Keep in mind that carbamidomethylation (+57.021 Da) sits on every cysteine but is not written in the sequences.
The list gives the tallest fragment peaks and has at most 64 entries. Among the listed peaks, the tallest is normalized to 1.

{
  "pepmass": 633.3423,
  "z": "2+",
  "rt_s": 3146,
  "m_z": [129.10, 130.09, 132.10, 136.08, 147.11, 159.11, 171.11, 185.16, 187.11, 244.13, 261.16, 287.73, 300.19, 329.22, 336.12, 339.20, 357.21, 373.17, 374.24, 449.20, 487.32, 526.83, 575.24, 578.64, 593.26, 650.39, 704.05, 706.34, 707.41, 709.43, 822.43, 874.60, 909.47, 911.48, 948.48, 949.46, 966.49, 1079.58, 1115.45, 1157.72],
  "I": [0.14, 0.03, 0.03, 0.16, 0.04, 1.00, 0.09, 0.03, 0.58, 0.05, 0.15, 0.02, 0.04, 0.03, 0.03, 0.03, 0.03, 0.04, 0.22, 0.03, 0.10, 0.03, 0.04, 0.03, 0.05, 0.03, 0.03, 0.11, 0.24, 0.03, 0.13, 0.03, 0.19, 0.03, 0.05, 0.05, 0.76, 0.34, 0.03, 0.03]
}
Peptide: SVIGSN[+0.9840]GYILNK - firm, 99%
Mods: deamidation on N6
Error: +2.9 ppm
Share of listed intensity explained: 90%
Backbone bonds with an ion: 10 of 11
Protein: Histone-lysine N-methyltransferase EHMT1 (EHMT1, Q9H9B1)
Position in protein: 118-129
Taxon: Homo sapiens
Fragment matches: y1-H2O = 129.10; y1-NH3 = 130.09; immonium Y = 136.08; y1 = 147.11; a2 = 159.11; int. IG = 171.11; b2 = 187.11; y2-NH3 = 244.13; y2 = 261.16; b3 = 300.19; a4 = 329.22; int. N[+0.9840]GY = 336.12; b4-H2O = 339.20; b4 = 357.21; int. IGSN[+0.9840] = 373.17; y3 = 374.24; int. N[+0.9840]GYI = 449.20; y4 = 487.32; y5 = 650.39; y6 = 707.41; y7 = 822.43; y8 = 909.47; y9-H2O = 948.48; y9-NH3 = 949.46; y9 = 966.49; y10 = 1079.58

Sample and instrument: The sample is from Homo sapiens. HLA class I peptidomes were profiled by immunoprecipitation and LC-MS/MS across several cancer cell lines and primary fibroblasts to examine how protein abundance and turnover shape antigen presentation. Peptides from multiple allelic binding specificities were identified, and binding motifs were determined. Conditions of this sample: strain: SUP-B15; material: cells; extract: HLA class I bound peptides (immunoprecipitation); method: Q Exactive. Tandem mass spectra were obtained by HCD.